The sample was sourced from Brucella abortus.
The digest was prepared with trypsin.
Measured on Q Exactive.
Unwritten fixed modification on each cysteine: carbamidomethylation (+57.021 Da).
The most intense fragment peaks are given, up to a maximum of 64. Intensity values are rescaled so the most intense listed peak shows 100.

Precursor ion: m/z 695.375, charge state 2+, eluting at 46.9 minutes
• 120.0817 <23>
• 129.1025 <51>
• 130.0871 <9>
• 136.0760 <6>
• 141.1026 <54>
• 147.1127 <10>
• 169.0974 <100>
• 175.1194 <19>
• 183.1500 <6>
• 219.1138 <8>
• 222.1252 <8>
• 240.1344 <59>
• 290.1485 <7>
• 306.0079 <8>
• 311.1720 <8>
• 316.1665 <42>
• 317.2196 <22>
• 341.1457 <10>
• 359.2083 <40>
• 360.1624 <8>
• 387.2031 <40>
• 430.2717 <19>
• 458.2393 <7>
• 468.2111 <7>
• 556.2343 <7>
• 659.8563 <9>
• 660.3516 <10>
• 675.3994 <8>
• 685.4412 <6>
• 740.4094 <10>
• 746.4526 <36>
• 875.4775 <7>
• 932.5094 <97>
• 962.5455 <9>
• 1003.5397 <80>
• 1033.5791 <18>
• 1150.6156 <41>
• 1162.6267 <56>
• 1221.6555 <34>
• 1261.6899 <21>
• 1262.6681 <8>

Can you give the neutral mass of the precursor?
1388.735 Da, obtained as 2 × (m/z − 1.00728).

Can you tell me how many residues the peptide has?
The peptide has 15 residues.

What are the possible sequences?
#1 APAFAGEASGTIGLK	near certain, 99%

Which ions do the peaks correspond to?
169.0974 = b2, 932.5094 = y10, 1003.5397 = y11, 240.1344 = b3, 141.1026 = a2, 129.1025 = y1-H2O, 316.1665 = internal PAF, 1150.6156 = y12, 387.2031 = b4, 359.2083 = a4, 746.4526 = y8, 1221.6555 = y13, 120.0817 = Imm-F, 317.2196 = y3, 147.1127 = y1, 130.0871 = y1-NH3, 659.8563 = y14 2+, 675.3994 = y7, 219.1138 = internal AF, 222.1252 = b3-H2O, 875.4775 = y9, 458.2393 = b5, 290.1485 = internal AFA
Probable co-eluting peptide: KVEANYNILLGR [z=2] - 175.1194 = y1, 685.4412 = y6, 962.5455 = y8, 1033.5791 = y9, 1162.6267 = y10, 1261.6899 = y11